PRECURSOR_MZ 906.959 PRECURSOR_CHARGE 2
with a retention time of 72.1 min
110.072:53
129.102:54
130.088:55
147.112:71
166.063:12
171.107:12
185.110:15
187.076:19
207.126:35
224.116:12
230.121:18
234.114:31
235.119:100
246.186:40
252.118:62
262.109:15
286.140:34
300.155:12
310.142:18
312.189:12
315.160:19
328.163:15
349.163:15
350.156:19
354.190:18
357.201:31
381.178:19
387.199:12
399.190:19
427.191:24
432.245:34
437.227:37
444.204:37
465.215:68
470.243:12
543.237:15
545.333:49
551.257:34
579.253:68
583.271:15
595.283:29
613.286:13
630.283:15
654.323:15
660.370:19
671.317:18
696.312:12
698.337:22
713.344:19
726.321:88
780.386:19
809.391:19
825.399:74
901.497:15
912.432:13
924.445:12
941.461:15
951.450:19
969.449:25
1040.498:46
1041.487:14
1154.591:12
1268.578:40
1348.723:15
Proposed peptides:
  [Acetyl]-TSPHNFVSGAIDLGEVK: almost certain
Calculated monoisotopic mass: 1811.9054 Da; Intensity explained: 60%; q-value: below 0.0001; Measured neutral mass: 1811.903 Da; Order not shown by the fragments: T1-H4, G14-E15
Peak labels: PH internal (235.119) | b6 (726.321) | b7 (825.399) | y1 (147.112) | b4 (465.215) | b5 (579.253) | y1-NH3 (130.088) | y1-H2O (129.102) | H immonium (110.072) | y5 (545.333) | b10 (1040.498) | y2 (246.186) | b12 (1268.578) | PH-CO internal (207.126) | DLG internal (286.140) | a5 (551.257) | y4 (432.245) | b9 (969.449) | b9-H2O (951.450) | y6 (660.370) | b3-H2O (310.142) | PHN internal (349.163) | y9 (901.497) | y13 (1348.723) | b8 (912.432) | a3 (300.155)

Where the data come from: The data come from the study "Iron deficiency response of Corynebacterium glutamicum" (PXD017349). Species of origin: Corynebacterium glutamicum ATCC 13032. Sample conditions: strain: ATCC 13032; genotype: wild type; material: cells; medium: glucose minimal medium; time: late exponential phase; treatment: regular iron; dose: 36 µM iron. Digestion was done with trypsin. Instrument | TripleTOF 6600.